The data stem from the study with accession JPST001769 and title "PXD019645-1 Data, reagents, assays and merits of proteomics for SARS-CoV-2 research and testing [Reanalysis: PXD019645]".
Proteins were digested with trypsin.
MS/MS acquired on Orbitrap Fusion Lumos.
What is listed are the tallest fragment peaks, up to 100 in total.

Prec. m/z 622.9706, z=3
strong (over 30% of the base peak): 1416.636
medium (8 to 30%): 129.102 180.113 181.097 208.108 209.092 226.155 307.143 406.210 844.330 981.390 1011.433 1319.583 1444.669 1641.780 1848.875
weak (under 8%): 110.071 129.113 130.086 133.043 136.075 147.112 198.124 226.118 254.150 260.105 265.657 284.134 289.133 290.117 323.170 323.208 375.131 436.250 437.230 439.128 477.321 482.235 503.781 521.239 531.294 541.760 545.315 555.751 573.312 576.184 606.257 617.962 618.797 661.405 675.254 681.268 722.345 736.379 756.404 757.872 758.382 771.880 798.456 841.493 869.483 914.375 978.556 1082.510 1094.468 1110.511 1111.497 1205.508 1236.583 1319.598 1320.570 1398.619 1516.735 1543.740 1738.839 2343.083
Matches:
#1 QPPKPPQIHYC[Carbamidomethyl]DVC[Carbamidomethyl]K | 99%
Modified residues: carbamidomethylation on C11 and carbamidomethylation on C14 | Molecular formula: C82H127N23O23S2 | Precursor error: -0.9 ppm | Matched intensity: 75% | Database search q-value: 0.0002 | Observed mass: 1865.890 Da | Order not fixed by the main ion series: P6-Q7
Marked peaks:
1416.636  y11+
208.108  b2-H2O+
226.155  internal-PK
129.102  y1-H2O+
1319.583  y10+
981.390  y7+
1444.669  b12-NH3+
307.143  y2+
844.330  y6+
1641.780  y13+
209.092  b2-NH3+
406.210  y3+
1543.740  b13-NH3+
681.268  y5+
110.071  imm H
147.112  y1+
133.043  imm C(cam)
869.483  b8-NH3+
130.086  y1-NH3+
1398.619  y11-H2O+
722.345  b12-H2O++
503.781  b9-NH3++
198.124  a2+
323.170  b3+
1738.839  y14+
756.404  b7-NH3+
289.133  y2-H2O+
1094.468  y8+
1205.508  y9-NH3+
573.312  internal-PPQIH
226.118  b2+
439.128  internal-YC[Carbamidomethyl]D
290.117  y2-NH3+
771.880  b13-H2O++
576.184  internal-HYC[Carbamidomethyl]D
736.379  internal-PPQIHY
521.239  y4+
260.105  internal-VC[Carbamidomethyl]
661.405  internal-PKPPQI
531.294  b5-NH3+
375.131  internal-C[Carbamidomethyl]DV
323.208  internal-PPK
136.075  imm Y
265.657  b5-H2O++